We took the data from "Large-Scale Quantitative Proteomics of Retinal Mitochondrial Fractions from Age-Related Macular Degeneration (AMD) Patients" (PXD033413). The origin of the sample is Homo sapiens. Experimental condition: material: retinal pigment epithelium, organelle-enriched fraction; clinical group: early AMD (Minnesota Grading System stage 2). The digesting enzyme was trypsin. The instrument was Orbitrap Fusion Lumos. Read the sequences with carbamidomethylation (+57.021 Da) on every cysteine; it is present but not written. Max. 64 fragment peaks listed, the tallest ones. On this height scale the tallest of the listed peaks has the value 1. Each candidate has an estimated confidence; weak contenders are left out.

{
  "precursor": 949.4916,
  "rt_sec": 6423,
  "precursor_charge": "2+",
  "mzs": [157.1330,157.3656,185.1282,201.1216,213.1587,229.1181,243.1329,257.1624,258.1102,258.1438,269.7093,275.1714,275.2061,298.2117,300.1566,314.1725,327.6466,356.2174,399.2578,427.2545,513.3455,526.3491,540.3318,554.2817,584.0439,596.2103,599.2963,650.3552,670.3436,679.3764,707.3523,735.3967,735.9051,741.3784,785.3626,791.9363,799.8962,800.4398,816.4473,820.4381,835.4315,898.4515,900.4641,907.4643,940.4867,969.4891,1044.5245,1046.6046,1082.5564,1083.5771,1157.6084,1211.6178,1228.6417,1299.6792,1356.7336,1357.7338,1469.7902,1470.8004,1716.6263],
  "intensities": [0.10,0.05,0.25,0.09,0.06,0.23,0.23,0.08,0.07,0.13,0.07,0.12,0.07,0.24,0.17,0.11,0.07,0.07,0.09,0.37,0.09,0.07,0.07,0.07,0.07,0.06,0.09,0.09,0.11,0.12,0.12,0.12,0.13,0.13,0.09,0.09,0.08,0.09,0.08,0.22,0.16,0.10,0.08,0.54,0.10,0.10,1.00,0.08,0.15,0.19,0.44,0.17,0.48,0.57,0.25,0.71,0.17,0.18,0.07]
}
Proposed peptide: VEAEGLAALHSLTACLSR (confidence 0.99)
Mods: only the fixed ones | Formula: C80H136N24O27S | Error: -2.2 ppm | Cleavages seen: 10 of 17 | Protein match: MMS19 nucleotide excision repair protein homolog (MMS19, Q96T76) | Precursor neutral mass: 1896.969 Da | Residues whose order the peaks leave open: V1-E2, G5-L6, T13-R18
Annotation: int LA-CO at 157.1330; int LA at 185.1282; a2 at 201.1216; b2 at 229.1181; int AEG at 258.1102; b3 at 300.1566; b6 at 599.2963; y12++ at 650.3552; b7 at 670.3436; y6 at 707.3523; y14++ at 735.3967; y14++ M+1 at 735.9051; b8 at 741.3784; y7 at 820.4381; y16++ at 835.4315; y8 at 907.4643; precursor-H2O++ at 940.4867; y9 at 1044.5245; y10 at 1157.6084; y11-NH3 at 1211.6178; y11 at 1228.6417; y12 at 1299.6792; y14 at 1469.7902; y14 M+1 at 1470.8004